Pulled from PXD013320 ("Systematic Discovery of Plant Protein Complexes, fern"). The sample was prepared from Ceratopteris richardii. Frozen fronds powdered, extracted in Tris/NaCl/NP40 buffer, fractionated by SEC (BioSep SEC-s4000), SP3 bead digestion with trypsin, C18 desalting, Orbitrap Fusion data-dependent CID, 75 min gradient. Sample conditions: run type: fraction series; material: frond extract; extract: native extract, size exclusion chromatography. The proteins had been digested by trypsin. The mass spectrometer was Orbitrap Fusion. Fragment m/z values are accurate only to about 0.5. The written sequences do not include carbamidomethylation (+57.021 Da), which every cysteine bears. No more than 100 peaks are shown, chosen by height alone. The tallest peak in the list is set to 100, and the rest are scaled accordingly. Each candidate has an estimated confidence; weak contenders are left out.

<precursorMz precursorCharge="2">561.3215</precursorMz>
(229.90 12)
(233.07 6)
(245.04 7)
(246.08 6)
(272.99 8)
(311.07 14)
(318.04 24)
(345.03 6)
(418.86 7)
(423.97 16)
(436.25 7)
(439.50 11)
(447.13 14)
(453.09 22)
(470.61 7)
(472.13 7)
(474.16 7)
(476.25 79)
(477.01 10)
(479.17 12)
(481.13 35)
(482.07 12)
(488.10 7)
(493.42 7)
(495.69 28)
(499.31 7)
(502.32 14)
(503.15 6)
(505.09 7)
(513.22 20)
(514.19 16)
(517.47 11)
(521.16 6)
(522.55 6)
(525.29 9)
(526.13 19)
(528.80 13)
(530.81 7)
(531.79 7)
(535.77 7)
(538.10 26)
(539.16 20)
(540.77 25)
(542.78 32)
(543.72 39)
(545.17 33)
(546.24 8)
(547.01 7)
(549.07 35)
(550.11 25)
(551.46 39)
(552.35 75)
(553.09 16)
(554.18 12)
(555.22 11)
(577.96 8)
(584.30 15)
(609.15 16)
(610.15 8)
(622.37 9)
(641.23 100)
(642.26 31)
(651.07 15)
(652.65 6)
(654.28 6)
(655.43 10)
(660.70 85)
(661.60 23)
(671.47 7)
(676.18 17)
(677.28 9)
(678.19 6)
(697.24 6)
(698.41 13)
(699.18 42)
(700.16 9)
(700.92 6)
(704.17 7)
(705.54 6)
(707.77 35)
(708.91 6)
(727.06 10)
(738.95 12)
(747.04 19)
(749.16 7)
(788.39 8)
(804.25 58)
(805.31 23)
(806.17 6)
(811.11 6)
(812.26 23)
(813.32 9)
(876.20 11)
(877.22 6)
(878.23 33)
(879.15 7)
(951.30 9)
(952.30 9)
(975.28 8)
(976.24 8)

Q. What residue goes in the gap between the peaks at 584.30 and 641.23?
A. The separation is 56.93, consistent with glycine (G) at residue mass 57.02.

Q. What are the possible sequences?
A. GLFYGAPAVVK (very strong)

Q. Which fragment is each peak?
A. 246.08 y2; 345.03 y3; 513.22 y5; 584.30 y6; 641.23 y7; 804.25 y8; 951.30 y9; 476.25 y9²⁺; 318.04 b3; 481.13 b4; 538.10 b5; 609.15 b6; 453.09 a4; 552.35 p-H2O²⁺; 482.07 b4 iso1; 610.15 b6 iso1; 642.26 y7 iso1; 805.31 y8 iso1